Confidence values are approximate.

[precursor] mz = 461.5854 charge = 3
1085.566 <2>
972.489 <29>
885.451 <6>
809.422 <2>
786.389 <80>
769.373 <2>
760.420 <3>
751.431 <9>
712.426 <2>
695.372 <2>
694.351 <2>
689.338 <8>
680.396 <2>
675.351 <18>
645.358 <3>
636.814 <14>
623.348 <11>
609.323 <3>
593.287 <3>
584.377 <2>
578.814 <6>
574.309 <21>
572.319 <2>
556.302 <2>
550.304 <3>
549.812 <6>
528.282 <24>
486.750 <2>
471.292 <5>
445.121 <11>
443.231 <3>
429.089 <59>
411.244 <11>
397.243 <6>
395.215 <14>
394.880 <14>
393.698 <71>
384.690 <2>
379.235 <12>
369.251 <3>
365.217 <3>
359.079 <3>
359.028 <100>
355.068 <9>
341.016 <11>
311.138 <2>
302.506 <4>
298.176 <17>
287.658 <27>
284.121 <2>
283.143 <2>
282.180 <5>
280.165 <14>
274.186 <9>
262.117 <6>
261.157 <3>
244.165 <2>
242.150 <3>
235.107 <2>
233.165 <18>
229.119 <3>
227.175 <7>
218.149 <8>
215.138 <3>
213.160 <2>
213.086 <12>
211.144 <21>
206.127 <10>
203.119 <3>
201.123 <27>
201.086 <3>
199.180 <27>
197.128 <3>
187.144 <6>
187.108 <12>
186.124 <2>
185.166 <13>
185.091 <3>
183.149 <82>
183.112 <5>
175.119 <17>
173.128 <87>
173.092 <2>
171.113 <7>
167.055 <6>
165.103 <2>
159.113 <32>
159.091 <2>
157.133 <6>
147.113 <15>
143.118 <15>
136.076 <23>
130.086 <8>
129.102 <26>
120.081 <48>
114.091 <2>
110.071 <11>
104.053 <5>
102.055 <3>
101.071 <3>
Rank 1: SLPISVPDYHVR - 99%
Modifications: none
Precursor mass error: -0.7 ppm
Share of listed intensity explained: 40%
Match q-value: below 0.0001
From protein: Sorting nexin-27 (100123482, A0A7M7IVS5)
Protein's organism: Nasonia vitripennis
Neutral mass: 1381.734 Da
Ions assigned: 175.119 [y1 +R], 274.186 [y2 +V], 411.244 [y3 +H], 206.127 [y3++], 574.309 [y4 +Y], 287.658 [y4++], 689.338 [y5 +D], 786.389 [y6 +P], 393.698 [y6++], 885.451 [y7 +V], 443.231 [y7++], 486.750 [y8++ +S], 1085.566 [y9 +I], 394.880 [y10+++ +P], 201.123 [b2 +SL], 298.176 [b3 +P], 972.489 [b9], 556.302 [y4-H2O], 769.373 [y6-NH3], 384.690 [y6-H2O++], 183.112 [b2-H2O], 280.165 [b3-H2O], 173.128 [a2], 397.243 [int. PISV], 609.323 [int. PISVPD], 110.071 [imm H], 136.076 [imm Y], 395.215 [y10+++ isotope]

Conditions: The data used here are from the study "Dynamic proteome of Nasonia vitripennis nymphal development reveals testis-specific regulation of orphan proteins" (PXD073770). Biological source: Nasonia vitripennis. The digesting enzyme was trypsin. The mass spectrometer used for acquisition was Q Exactive HF.